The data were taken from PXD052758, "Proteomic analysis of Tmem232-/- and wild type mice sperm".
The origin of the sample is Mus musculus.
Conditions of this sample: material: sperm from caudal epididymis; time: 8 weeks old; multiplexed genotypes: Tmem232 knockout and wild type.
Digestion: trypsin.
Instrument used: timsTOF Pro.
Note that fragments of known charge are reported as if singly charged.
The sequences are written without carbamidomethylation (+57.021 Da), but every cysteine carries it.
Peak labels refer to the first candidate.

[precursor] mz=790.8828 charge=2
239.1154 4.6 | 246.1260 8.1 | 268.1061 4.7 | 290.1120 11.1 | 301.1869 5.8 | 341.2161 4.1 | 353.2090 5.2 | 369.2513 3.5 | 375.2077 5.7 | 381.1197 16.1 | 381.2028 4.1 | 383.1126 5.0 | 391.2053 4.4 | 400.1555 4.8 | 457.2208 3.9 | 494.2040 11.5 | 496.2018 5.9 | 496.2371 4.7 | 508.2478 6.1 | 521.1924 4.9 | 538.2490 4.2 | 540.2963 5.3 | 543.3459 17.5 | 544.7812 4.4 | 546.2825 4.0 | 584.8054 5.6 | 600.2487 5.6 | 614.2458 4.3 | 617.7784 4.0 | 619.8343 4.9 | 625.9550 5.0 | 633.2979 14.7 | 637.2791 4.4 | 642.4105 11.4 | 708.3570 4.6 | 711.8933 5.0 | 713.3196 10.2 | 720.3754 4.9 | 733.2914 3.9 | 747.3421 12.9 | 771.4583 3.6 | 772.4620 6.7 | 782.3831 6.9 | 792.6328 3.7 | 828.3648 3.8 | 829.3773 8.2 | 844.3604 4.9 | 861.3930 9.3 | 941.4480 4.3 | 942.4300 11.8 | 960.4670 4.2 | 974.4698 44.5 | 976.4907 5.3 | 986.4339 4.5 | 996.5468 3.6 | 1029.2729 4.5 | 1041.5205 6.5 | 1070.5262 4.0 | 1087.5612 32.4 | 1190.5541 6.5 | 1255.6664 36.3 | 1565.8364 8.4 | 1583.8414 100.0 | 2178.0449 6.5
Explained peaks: 496.2371 y4+ | 633.2979 y5+ +H | 747.3421 y6+ +N | 861.3930 y7+ +N | 974.4698 y8+ +I | 1087.5612 y9+ +I | 381.1197 b3+ +GYC | 494.2040 b4+ +L | 720.3754 b6+ +II | 844.3604 y7-NH3+ | 1070.5262 y9-NH3+ | 341.2161 int(IIN)
Leading candidate: GYCLIINNHDFSK
Assignment confidence: 0.99
PTMs: only the fixed ones
Calculated mass: 1579.7453 Da
Mass error: +3.6 ppm
From protein: Caspase-8 (Casp8, O89110)
Measured neutral mass: 1579.751 Da
Order taken from the database: G1-C3, D10-K13